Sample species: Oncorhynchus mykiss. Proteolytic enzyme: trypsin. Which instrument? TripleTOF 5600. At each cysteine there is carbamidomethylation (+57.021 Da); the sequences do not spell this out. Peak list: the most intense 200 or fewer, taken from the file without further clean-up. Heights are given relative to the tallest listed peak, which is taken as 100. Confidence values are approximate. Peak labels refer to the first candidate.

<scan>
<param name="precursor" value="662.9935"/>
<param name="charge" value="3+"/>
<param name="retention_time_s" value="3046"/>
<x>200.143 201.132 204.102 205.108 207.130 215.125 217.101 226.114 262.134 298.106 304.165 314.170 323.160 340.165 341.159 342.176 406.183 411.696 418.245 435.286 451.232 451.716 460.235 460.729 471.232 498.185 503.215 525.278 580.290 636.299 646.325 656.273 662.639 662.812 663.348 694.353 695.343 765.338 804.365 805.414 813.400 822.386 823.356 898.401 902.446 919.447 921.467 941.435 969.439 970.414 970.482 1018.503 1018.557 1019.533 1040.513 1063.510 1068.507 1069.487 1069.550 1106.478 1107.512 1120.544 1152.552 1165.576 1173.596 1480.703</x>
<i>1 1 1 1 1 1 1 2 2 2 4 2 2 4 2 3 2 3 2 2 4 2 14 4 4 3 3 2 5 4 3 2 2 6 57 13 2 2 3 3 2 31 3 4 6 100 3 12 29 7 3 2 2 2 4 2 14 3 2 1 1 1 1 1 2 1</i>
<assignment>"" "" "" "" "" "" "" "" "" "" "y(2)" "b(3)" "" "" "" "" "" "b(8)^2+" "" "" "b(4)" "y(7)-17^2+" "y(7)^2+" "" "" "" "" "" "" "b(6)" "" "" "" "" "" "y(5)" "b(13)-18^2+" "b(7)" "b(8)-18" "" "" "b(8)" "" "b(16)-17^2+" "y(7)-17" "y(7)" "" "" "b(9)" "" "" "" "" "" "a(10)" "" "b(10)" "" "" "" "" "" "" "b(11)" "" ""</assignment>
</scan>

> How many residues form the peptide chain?
Number of residues: 17.

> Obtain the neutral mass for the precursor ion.
The value is 1985.959 Da, the product of (m/z − 1.00728) and 3.

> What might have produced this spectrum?
AELHGQEGFVPQNYIER
Estimated confidence: 99%

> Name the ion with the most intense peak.
The peak at m/z 919.447 comes from y(7), that is, the last 7 residues (PQNYIER), charge 1+.

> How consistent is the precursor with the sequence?
Error in ppm: -0.4 (calculated m/z 662.9938).

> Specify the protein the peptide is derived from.
Osteoclast-stimulating factor 1 (LOC110538587, A0A060Y3A9), residues 37 to 53; it is shared, with other genes numbering 2.